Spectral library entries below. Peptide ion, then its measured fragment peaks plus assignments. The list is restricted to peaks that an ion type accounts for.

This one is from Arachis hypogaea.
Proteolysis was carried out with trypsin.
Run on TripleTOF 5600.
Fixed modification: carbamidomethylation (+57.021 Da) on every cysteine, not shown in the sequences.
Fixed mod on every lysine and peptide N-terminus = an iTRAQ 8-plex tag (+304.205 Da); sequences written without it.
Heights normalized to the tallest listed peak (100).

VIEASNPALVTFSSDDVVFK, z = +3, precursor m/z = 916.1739
318.090 21 int. SDD
376.279 16 a1
404.283 33 b1
405.124 21 int. SSDD
451.323 49 y1
517.367 57 b2
598.384 56 y2
646.407 58 b3
697.445 24 y3
786.454 56 b5-H2O
796.516 24 y4
890.528 17 a6
900.502 48 b6-H2O
918.525 100 b6
1015.570 43 b7
1026.570 20 y6
1058.612 14 a8
1069.581 19 b8-NH3
1086.609 25 b8
1115.578 14 y18^2+
1199.681 27 b9
1298.758 16 b10
Certainty: very strong, 99%